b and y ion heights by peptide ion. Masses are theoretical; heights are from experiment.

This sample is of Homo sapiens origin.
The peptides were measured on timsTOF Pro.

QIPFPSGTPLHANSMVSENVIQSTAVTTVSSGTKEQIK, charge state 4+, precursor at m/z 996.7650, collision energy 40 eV
486.271; 999 (b4)
818.941; 805 (y16^2)
882.971; 916 (y17^2)
977.526; 569 (y9)
1076.595; 527 (y10)
1154.106; 430 (y22^2)
1203.640; 805 (y23^2)
1312.676; 930 (y25^2)

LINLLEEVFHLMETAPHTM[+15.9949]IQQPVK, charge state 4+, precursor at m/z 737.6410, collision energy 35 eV
341.218; 610 (b3)
343.234; 497 (y3)
454.302; 405 (b4)
597.819; 400 (y10^2)
599.351; 437 (y5)
633.337; 535 (y11^2)
683.861; 999 (y12^2)
813.903; 405 (y14^2)
859.471; 254 (y7)
870.445; 556 (y15^2)
960.518; 297 (y8)
1126.564; 49 (y19^2)
1191.085; 556 (y20^2)

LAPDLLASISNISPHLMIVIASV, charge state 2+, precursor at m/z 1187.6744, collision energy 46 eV
601.392; 868 (y6)
623.376; 999 (b6)
1079.628; 619 (y10)
1095.604; 999 (b11)
1166.660; 488 (y11)
1208.688; 725 (b12)
1680.935; 606 (y16)

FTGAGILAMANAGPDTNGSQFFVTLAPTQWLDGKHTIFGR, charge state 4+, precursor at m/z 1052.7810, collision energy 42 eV
458.262; 449 (y8^2)
547.287; 627 (b6)
660.372; 461 (b7)
731.409; 230 (b8)
779.910; 615 (y13^2)
828.436; 999 (y14^2)
862.449; 337 (b9)
863.955; 236 (y15^2)
920.497; 514 (y16^2)
933.486; 355 (b10)
971.021; 408 (y17^2)
1020.555; 59 (y18^2)
1047.529; 360 (b11)
1094.089; 183 (y19^2)
1118.566; 408 (b12)
1167.623; 792 (y20^2)
1175.588; 195 (b13)
1231.653; 721 (y21^2)

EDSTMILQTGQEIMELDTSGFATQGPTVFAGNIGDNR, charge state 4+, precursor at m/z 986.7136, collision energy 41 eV
461.210; 692 (y4)
659.331; 811 (y13^2)
677.281; 702 (b6)
745.359; 485 (y7)
773.884; 999 (y15^2)
790.365; 781 (b7)
816.396; 860 (y8)
918.424; 198 (b8)
963.464; 870 (y9)
1163.580; 287 (y11)
1249.584; 583 (y24^2)
1317.655; 613 (y13)
1546.761; 267 (y15)

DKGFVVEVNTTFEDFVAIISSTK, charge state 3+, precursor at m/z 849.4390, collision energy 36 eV
535.309; 460 (y5)
547.287; 547 (b5)
595.806; 999 (b11^2)
646.356; 513 (b6)
648.393; 252 (y6)
719.430; 573 (y7)
733.862; 573 (b13^2)
775.398; 408 (b7)
818.498; 530 (y8)
864.909; 582 (b15^2)
874.467; 686 (b8)
949.962; 226 (b17^2)
950.981; 808 (y17^2)
965.567; 764 (y9)
988.510; 417 (b9)
1080.594; 87 (y10)
1190.605; 565 (b11)
1209.636; 434 (y11)
1466.716; 278 (b13)

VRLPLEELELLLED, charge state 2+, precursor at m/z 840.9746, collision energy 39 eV
369.261; 786 (b3)
579.398; 653 (b5)
602.340; 999 (y5)
837.483; 559 (b7)
950.567; 719 (b8)
1079.609; 946 (b9)
1192.694; 559 (b10)
1305.778; 613 (b11)
1418.862; 853 (b12)

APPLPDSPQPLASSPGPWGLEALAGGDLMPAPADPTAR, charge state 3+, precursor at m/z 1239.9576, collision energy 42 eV
444.257; 916 (y4)
448.235; 779 (y9^2)
513.755; 575 (y10^2)
559.283; 469 (y5)
591.314; 696 (b6)
678.346; 779 (b7)
727.373; 999 (y7)
798.410; 613 (y8)
895.463; 711 (y9)
903.457; 613 (b9)
1026.504; 689 (y10)
1113.594; 371 (b11)
1139.588; 507 (y11)
1180.589; 620 (y24^2)
1184.631; 204 (b12)
1267.621; 424 (y26^2)
1271.663; 401 (b13)
1311.636; 454 (y13)
1358.695; 545 (b14)
1359.681; 166 (y28^2)
1368.658; 325 (y14)
1439.695; 348 (y15)

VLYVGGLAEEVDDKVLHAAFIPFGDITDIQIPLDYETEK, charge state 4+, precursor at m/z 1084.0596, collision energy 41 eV
213.160; 533 (b2)
376.223; 334 (b3)
449.214; 542 (y7^2)
475.292; 262 (b4)
497.740; 322 (y8^2)
506.246; 216 (y4)
532.313; 174 (b5)
554.282; 402 (y9^2)
618.311; 343 (y10^2)
669.309; 292 (y5)
674.853; 347 (y11^2)
702.419; 339 (b7)
732.367; 47 (y12^2)
782.891; 614 (y13^2)
784.336; 372 (y6)
839.433; 436 (y14^2)
925.457; 559 (y16^2)
990.525; 377 (b19^2)
994.473; 999 (y8)
1031.541; 372 (b10)
1047.517; 453 (y18^2)
1064.060; 279 (b20^2)
1107.557; 182 (y9)
1120.602; 406 (b21^2)
1130.609; 372 (b11)
1235.615; 330 (y10)
1271.173; 288 (b24^2)
1328.687; 42 (b25^2)
1463.726; 93 (y12)
1493.266; 478 (b28^2)
1670.379; 313 (b31^2)

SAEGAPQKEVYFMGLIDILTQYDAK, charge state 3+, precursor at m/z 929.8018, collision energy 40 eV
288.119; 818 (b3)
333.177; 629 (y3)
345.140; 614 (b4)
416.178; 999 (b5)
496.240; 260 (y4)
499.251; 189 (b10^2)
580.783; 897 (b11^2)
624.299; 873 (y5)
654.317; 873 (b12^2)
719.837; 669 (b13^2)
725.346; 598 (y6)
748.348; 692 (b14^2)
804.890; 598 (b15^2)
838.430; 810 (y7)
895.955; 559 (y15^2)
898.427; 976 (b9)
918.945; 606 (b17^2)
951.515; 503 (y8)
975.487; 559 (b18^2)
997.495; 551 (b10)
1010.011; 999 (y17^2)
1066.542; 378 (y9)
1074.058; 669 (y18^2)
1160.558; 590 (b11)
1179.626; 637 (y10)
1307.627; 582 (b12)
1438.667; 472 (b13)

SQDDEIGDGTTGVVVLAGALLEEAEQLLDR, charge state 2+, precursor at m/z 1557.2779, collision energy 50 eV
516.314; 589 (y4)
644.373; 616 (y5)
688.278; 999 (b6)
773.415; 500 (y6)
844.452; 437 (y7)
860.327; 89 (b8)
917.348; 794 (b9)
1018.396; 794 (b10)
1102.537; 553 (y9)
1215.622; 865 (y10)
1374.602; 722 (b14)
1473.670; 330 (b15)
1586.754; 455 (b16)